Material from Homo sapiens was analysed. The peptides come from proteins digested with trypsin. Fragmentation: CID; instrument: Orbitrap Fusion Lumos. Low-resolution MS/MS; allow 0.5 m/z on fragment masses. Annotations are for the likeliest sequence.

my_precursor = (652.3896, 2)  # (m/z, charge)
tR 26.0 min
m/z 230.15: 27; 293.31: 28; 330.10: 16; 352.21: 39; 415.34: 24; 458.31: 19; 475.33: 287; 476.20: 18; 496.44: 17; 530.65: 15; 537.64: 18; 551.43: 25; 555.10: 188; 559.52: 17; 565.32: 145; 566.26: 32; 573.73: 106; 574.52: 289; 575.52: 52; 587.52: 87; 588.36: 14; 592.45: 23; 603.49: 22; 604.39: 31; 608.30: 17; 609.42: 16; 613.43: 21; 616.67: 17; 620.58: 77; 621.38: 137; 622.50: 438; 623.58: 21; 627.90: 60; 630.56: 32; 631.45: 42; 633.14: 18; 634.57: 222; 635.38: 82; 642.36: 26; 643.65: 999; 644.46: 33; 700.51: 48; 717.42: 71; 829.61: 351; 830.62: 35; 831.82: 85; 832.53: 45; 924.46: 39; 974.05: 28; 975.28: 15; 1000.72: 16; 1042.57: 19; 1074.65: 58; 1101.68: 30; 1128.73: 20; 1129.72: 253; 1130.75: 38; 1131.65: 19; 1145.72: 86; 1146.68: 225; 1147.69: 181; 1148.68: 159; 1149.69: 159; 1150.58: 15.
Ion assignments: y5 (475.33), y5 13C (476.20), a1 (559.52), b7(2+) (565.32), b1 (587.52), b1 13C (588.36), y6 (604.39), parent-H2O(2+) (643.65), b2 (700.51), y7 (717.42), b3 (829.61), b3 13C (830.62), b6 (1000.72), a7 (1101.68), b7 (1129.72), b7 13C (1130.75)
Proposed peptides: {"[TMT6plex]-K[TMT6plex]LEGGGER": 0.95}
Modifications: a TMT 6/10/11-plex tag on the N-terminus and a TMT 6/10/11-plex tag on K1; Formula: C50[13C]8H100N14[15N]2O17; Calculated mass: 1302.7661 Da; Species: Homo sapiens; Measured neutral mass: 1302.765 Da; Residues the ladder does not order: none